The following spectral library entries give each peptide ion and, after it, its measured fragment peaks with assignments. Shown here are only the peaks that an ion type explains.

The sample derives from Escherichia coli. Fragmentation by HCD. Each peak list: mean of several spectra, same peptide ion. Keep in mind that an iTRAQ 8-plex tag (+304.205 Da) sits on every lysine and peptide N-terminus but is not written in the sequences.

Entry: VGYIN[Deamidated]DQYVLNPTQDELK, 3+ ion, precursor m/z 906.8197
101.072(16%) (imm Q),
136.077(100%) (imm Y),
305.212(25%) (cleaved tag),
359.122(8%) (internal-N[Deamidated]DQ),
404.282(35%) (b1),
451.320(48%) (y1),
461.305(12%) (b2),
564.405(16%) (y2),
567.823(9%) (y7 2+),
624.370(25%) (b3),
693.447(9%) (y3),
737.454(26%) (b4),
808.478(12%) (y4),
852.482(10%) (b5),
936.535(7%) (y5),
967.509(19%) (b6),
1095.570(40%) (b7),
1134.639(19%) (y7),
1248.672(7%) (y8),
1258.632(20%) (b8),
1357.711(10%) (b9)
Confidence: secure

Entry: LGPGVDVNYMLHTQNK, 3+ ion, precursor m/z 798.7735
101.072(10%) (imm Q),
104.054(10%) (imm M),
110.072(93%) (imm H),
136.077(100%) (imm Y),
305.211(38%) (cleaved tag),
369.179(12%) (internal-PGVD),
390.302(12%) (a1),
418.297(73%) (b1),
451.319(43%) (y1),
457.266(10%) (y5-H2O 2+),
466.268(11%) (y5 2+),
475.318(29%) (b2),
565.364(16%) (y2),
693.418(11%) (y3),
728.466(11%) (b5),
794.471(33%) (y4),
843.491(33%) (b6),
931.531(21%) (y5),
942.543(10%) (b7),
1044.610(9%) (y6),
1056.606(24%) (b8),
1175.656(13%) (y7),
1219.667(13%) (b9),
1350.702(9%) (b10),
1463.782(9%) (b11)
Confidence: secure